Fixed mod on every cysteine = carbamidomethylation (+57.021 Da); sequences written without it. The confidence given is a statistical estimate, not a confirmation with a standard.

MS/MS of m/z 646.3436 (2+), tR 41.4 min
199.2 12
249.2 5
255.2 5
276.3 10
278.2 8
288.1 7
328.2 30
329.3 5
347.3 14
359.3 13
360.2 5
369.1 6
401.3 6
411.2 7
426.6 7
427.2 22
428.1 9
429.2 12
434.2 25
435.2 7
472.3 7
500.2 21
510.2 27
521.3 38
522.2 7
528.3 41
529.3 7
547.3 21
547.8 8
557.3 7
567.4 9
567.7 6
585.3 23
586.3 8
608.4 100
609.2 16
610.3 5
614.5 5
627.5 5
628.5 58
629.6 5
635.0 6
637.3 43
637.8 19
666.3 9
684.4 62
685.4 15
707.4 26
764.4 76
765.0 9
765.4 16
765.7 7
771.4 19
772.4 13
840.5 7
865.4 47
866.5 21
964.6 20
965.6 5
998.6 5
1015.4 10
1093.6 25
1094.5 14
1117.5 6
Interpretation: VVEVTGVSSSATR
Confidence in the match: 99%
Monoisotopic mass: 1290.6779 Da
Precursor mass error: -4.1 ppm
Bond coverage: 11 of 12
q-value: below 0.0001
Source protein: RRM domain-containing protein (AB1Y20_013994, A0AB34IGX7)
Observed mass: 1290.673 Da
Peak identities:
mz,ion
608.4,y6
764.4,y8
684.4,b7
865.4,y9
637.3,parent-18(2+)
528.3,b5
521.3,y5
328.2,b3
510.2,b5-18
707.4,y7
434.2,y4
1093.6,y11
585.3,b6
427.2,b4
547.3,y11(2+)
866.5,y9+i
964.6,y10
771.4,b8
609.2,y6+i
685.4,b7+i
347.3,y3
1094.5,y11+i
199.2,b2
276.3,y2
567.4,b6-18
666.3,b7-18
586.3,b6+i
557.3,a6
840.5,b9-18
522.2,y5+i
529.3,b5+i
435.2,y4+i
1117.5,b12
965.6,y10+i
998.6,b11-18

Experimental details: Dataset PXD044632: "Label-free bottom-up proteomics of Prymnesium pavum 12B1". The sample was obtained from Prymnesium parvum. Recorded for this sample: strain: 12B1; material: lyophilized cell pellet; extract: tryptic peptides (urea/SDS lysate). The sample was digested using trypsin. Recorded with CID fragmentation (instrument: Orbitrap Fusion). Fragment m/z values are accurate only to about 0.5.